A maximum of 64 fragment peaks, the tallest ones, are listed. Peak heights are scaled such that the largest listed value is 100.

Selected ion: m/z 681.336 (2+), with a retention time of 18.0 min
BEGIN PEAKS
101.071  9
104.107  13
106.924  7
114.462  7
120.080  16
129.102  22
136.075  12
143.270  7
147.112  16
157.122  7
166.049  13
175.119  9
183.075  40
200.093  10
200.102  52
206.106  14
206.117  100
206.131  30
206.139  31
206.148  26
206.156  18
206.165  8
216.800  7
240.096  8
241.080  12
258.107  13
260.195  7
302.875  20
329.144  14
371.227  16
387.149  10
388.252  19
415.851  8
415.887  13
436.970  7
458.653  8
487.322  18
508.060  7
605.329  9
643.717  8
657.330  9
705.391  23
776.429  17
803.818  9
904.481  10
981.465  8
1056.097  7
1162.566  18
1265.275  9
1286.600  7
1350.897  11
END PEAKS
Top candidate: AQEEQAW(+31.99)VQLK (0.90)
Share of listed intensity explained: 36% | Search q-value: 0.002 | Measured neutral mass: 1360.657 Da
Ions assigned: 101.07 -> imm(Q), 129.10 -> y1-H2O, 147.11 -> y1, 183.08 -> b2-NH3, 200.10 -> b2, 260.20 -> y2, 329.14 -> b3, 371.23 -> y3-NH3, 387.15 -> internal-QEE, 388.25 -> y3, 487.32 -> y4, 705.39 -> y5, 776.43 -> y6, 904.48 -> y7, 1162.57 -> y9

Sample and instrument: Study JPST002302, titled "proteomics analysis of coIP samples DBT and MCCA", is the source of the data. Taxonomy: Mus musculus. The sample: genotype: wild type; treatment: anti-DBT antibody pull-down. Proteins were subjected to digestion with trypsin. Spectra were recorded on Q Exactive using HCD fragmentation.